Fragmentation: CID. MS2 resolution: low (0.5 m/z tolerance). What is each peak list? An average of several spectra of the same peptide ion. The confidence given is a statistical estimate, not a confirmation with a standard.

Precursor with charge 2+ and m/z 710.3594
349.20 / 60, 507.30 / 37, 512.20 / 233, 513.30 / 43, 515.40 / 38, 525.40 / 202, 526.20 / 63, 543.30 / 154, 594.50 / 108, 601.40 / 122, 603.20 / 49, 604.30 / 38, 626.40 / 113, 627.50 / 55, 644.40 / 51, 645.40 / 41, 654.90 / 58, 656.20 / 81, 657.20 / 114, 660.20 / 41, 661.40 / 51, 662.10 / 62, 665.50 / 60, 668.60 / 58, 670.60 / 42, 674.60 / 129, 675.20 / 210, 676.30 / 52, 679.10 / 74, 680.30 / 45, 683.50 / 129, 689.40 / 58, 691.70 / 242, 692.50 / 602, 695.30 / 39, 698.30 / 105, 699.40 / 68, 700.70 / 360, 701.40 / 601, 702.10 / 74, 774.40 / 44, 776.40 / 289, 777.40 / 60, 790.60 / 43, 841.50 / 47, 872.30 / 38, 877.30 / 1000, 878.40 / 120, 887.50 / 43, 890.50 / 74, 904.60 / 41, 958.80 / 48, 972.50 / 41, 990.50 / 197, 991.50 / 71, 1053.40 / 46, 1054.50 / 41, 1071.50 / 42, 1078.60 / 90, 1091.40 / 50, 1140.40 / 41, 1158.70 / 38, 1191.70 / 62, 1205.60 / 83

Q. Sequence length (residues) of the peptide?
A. Number of residues: 12.

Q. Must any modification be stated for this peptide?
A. No, there is none to report.

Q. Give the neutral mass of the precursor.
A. The calculation (m/z − 1.00728) × 2 returns 1418.704 Da.

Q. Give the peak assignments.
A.
877.30,y7
701.40,prec-H2O++
776.40,y6
512.20,y4
675.20,y5
525.40,b5-H2O
990.50,y8
543.30,b5
878.40,y7 iso1
657.20,y5-H2O
626.40,b6-H2O
594.50,y10-H2O++
1205.60,y10
890.50,b8-H2O
991.50,y8 iso1
349.20,y3
777.40,y6 iso1
627.50,b6-H2O iso1
676.30,y5 iso1
644.40,b6
513.30,y4 iso1
1071.50,b9
972.50,y8-H2O
515.40,a5
1158.70,b10

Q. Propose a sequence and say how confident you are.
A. LTNTLTTYYSSR (confident, 99%)

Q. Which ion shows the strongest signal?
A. The annotation at m/z 877.30 is y7, which stands for the last 7 residues (TTYYSSR), charge 1+.